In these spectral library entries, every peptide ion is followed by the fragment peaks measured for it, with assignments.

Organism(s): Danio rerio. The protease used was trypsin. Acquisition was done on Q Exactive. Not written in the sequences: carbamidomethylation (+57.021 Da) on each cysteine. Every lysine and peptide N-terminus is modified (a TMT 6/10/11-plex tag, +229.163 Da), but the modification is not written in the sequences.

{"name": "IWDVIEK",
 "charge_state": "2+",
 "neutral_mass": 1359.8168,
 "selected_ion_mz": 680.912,
 "masses": [230.170,644.360,315.260,343.255,376.276,717.471,743.430,505.318,618.402,1018.576,856.512,1205.711,239.095,186.153,1204.697,173.150,832.497,225.043,529.334,401.183,985.556,221.085,302.114,175.156,299.062,159.092,1203.695,167.056,248.181,715.436,188.159,285.087,120.081],
 "heights": [100,51,25,24,23,20,20,20,18,16,9,9,8,8,8,7,7,7,7,5,5,5,5,5,3,3,3,3,2,2,2,2,2],
 "annotation": ["intact tag","b3","a1","b1","y1","y4","b4","y2","y3","y6","b5","","","","","","y5","","b2","WDV internal","b6","","WD internal","","","Imm-W","","","","a4","","",""]}
Confidence: very high, 99%

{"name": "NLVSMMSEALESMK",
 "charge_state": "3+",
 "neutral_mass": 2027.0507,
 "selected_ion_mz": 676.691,
 "masses": [556.366,774.440,643.400,104.054,594.349,723.393,376.276,905.475,102.056,625.389,457.298,880.066,535.741,213.078,109.455],
 "heights": [100,75,75,71,66,49,49,21,20,19,18,17,16,15,13],
 "annotation": ["b3","b5","b4","Imm-M","y3","y4","y1","b6","Imm-E","b4-H2O","b2","","","",""]}
Confidence: very high, 99%